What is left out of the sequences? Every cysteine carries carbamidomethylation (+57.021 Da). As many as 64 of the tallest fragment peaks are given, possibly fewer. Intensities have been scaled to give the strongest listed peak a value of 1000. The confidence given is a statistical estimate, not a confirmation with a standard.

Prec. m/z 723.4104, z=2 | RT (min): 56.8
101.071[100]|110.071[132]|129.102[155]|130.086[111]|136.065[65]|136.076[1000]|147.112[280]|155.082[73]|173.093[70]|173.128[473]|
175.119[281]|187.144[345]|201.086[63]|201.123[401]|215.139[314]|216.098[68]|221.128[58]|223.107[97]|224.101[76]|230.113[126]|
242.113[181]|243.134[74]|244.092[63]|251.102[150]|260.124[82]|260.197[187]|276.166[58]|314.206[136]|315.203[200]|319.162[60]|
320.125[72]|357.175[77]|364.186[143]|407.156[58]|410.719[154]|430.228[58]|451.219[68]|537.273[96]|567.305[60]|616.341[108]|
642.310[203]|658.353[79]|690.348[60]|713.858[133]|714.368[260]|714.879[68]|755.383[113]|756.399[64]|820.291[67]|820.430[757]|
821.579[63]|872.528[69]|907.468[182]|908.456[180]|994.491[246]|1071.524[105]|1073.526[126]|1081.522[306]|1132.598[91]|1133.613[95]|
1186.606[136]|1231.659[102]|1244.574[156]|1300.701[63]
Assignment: TLVMEQRSQILK
Probability correct: 99%
Formula: C62H112N18O19S
Monoisotopic mass: 1444.8072 Da
Precursor mass error: -0.6 ppm
Explained intensity: 24%
Cleavages seen: 6 of 11
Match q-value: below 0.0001
Source protein: Solute carrier family 12 member 5 (Slc12a5, Q91V14)
Protein positions: 929-940
Species: Mus musculus
Observed mass: 1444.806 Da
Order taken from the database: T1-L2, M4-E5, Q6-Q9
Annotated peaks:
101.071[100] [imm Q]|110.071[132] [?]|129.102[155] [y1-H2O]|130.086[111] [y1-NH3]|136.065[65] [?]|136.076[1000] [?]|147.112[280] [y1]|155.082[73] [?]|173.093[70] [?]|173.128[473] [?]|
175.119[281] [?]|187.144[345] [a2]|201.086[63] [?]|201.123[401] [?]|215.139[314] [b2]|216.098[68] [?]|221.128[58] [?]|223.107[97] [?]|224.101[76] [?]|230.113[126] [?]|
242.113[181] [?]|243.134[74] [?]|244.092[63] [?]|251.102[150] [?]|260.124[82] [?]|260.197[187] [y2]|276.166[58] [?]|314.206[136] [b3]|315.203[200] [?]|319.162[60] [?]|
320.125[72] [?]|357.175[77] [?]|364.186[143] [?]|407.156[58] [?]|410.719[154] [?]|430.228[58] [?]|451.219[68] [?]|537.273[96] [b9 2+]|567.305[60] [?]|616.341[108] [y10 2+]|
642.310[203] [?]|658.353[79] [?]|690.348[60] [?]|713.858[133] [?]|714.368[260] [?]|714.879[68] [p-NH3 2+]|755.383[113] [?]|756.399[64] [?]|820.291[67] [?]|820.430[757] [?]|
821.579[63] [?]|872.528[69] [y7]|907.468[182] [?]|908.456[180] [?]|994.491[246] [?]|1071.524[105] [?]|1073.526[126] [b9]|1081.522[306] [?]|1132.598[91] [y9]|1133.613[95] [?]|
1186.606[136] [b10]|1231.659[102] [y10]|1244.574[156] [?]|1300.701[63] [?]
Further peaks fit a co-eluting peptide: SLYSSSPGGAYVTR/2 at m/z 722.85, with y1 175.119, b2 201.123, y2 276.166, b3 364.186, b4 451.219, y8 820.430, y10 994.491, y11 1081.522

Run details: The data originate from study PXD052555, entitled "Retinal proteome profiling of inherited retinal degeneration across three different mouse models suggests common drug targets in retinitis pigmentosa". This sample is of Mus musculus origin. Retinal proteomes of inherited retinal degeneration mouse models were compared with age- and sex-matched wild-type mice to find shared disease pathways and possible drug targets in retinitis pigmentosa. This set holds the rd10 cohort reared in darkness to postnatal day 28, then moved to cyclic light and sampled at postnatal day 38, with 6 rd10 and 6 wild-type retinas analysed by data-dependent acquisition. Conditions of this sample: material: retina; genotype: Pde6b rd10 homozygous; health: retinitis pigmentosa model; time: postnatal day 38; setting: dark rearing to postnatal day 28, then cyclic light rearing for 9 days; sex: male. Digestion: trypsin. Spectra were recorded on Q Exactive using HCD fragmentation.